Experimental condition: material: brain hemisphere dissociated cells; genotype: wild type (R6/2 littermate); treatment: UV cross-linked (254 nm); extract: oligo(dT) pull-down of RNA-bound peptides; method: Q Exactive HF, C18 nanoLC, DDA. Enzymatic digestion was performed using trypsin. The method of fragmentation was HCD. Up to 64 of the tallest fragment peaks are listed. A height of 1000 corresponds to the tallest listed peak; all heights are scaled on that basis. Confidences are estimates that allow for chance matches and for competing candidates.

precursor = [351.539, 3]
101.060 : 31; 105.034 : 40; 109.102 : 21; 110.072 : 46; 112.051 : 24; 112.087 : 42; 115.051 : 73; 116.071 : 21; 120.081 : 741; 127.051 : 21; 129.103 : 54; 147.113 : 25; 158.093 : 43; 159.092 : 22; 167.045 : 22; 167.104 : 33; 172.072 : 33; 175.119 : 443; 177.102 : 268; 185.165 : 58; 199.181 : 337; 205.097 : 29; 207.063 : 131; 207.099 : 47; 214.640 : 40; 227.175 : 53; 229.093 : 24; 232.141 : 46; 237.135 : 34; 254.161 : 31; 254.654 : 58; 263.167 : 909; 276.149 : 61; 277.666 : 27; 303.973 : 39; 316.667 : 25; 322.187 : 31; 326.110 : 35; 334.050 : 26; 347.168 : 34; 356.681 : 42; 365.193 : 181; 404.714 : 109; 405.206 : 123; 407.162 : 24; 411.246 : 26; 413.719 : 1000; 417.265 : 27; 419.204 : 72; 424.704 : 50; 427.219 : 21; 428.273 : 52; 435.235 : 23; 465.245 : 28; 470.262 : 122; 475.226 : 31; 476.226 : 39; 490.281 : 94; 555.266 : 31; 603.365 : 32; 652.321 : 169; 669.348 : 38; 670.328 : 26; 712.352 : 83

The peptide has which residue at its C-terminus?
Arginine (R)

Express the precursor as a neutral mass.
M = (m/z − 1.00728) × 3 = 1051.595 Da.

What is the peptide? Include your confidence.
ILPPRWDR
Match probability: 99%
Other candidates: none in contention

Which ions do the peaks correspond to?
imm(R-NH3) = 112.09, y1-NH3 = 158.09, imm(W) = 159.09, y1 = 175.12, a2 = 199.18, b2 = 227.18, int. PR = 254.16, y6³⁺ = 276.15, y4²⁺ = 316.67, y5-NH3²⁺ = 356.68, y5²⁺ = 365.19, y6-H2O²⁺ = 404.71, y6-NH3²⁺ = 405.21, y6²⁺ = 413.72, y7²⁺ = 470.26, y3 = 476.23, int. PRWD = 555.27, int. PPRWD = 652.32, y5-NH3 = 712.35